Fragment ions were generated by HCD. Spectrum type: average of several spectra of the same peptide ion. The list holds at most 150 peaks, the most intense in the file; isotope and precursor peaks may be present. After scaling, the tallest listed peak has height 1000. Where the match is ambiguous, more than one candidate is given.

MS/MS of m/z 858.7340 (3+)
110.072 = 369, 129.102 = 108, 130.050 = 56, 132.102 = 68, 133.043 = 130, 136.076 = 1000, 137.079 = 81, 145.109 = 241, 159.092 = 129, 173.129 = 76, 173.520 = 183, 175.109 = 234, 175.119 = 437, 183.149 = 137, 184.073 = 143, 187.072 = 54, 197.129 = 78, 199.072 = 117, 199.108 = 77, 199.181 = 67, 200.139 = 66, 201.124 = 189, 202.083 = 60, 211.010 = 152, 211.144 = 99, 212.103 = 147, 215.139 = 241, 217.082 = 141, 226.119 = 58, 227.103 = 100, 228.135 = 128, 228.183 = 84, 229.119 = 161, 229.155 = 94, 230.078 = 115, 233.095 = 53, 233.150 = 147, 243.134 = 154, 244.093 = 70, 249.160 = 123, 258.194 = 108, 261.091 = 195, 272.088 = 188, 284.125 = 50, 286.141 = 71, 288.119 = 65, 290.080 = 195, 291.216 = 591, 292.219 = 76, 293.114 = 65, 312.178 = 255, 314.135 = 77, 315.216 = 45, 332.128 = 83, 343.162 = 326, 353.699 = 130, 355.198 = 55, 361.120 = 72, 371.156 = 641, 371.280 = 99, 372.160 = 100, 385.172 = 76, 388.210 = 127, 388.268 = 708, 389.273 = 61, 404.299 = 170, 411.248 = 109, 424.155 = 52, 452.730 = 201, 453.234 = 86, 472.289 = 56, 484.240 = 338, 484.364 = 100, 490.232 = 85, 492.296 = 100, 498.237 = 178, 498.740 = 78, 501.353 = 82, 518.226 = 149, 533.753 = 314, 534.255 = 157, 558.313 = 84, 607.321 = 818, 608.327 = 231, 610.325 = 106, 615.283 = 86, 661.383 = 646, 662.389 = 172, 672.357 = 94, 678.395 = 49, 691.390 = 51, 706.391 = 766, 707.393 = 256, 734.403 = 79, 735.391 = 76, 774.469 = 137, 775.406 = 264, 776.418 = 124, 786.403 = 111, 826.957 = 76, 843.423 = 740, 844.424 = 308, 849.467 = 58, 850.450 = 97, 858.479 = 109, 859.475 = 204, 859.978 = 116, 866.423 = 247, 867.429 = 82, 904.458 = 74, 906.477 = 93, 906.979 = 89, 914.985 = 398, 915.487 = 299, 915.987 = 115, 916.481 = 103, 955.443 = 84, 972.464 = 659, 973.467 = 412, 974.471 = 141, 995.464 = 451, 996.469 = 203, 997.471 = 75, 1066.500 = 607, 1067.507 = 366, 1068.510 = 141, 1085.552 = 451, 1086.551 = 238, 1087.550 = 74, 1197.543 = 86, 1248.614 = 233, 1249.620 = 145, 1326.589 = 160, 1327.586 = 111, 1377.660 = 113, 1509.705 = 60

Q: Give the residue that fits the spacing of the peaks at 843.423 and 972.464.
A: The peaks are 129.041 apart, matching glutamate (E) with residue mass 129.043.

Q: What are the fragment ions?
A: y1 = 175.119, y2 = 312.178, y3 = 411.248, y4 = 558.313, y5 = 672.357, y6 = 786.403, y7 = 843.423, y8 = 972.464, y9 = 1085.552, y10 = 1248.614, y11 = 1377.660, b3 = 492.296, b4 = 607.321, b5 = 706.391, b6 = 866.423, b7 = 995.464, b8 = 1066.500, b9 = 1197.543, b10 = 1326.589, y8-NH3 = 955.443, a5 = 678.395, int. EAM = 332.128, int. C[Carbamidomethyl]EA = 361.120, int. MEY = 424.155, Imm-H = 110.072, Imm-C(cam) = 133.043, Imm-Y = 136.076, tag ion = 145.109, Imm-Y+i = 137.079, b4+i = 608.327, b5+i = 707.393, y7+i = 844.424, b6+i = 867.429, y8+i = 973.467, y8+2i = 974.471, b7+i = 996.469, b7+2i = 997.471, b8+i = 1067.507, b8+2i = 1068.510, y9+i = 1086.551, y9+2i = 1087.550, y10+i = 1249.620, b10+i = 1327.586

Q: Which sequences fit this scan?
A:
- [iTRAQ4plex]-FSLDVC[Carbamidomethyl]EAMEYLEGNNFVHR [near certain, 99%]

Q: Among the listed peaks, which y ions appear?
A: y1, y2, y3, y4, y5, y6, y7, y8, y9, y10 and y11.

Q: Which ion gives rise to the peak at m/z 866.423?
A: m/z 866.423: b6, the first 6 residues (FSLDVC), charge 1+.

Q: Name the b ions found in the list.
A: b3, b4, b5, b6, b7, b8, b9 and b10.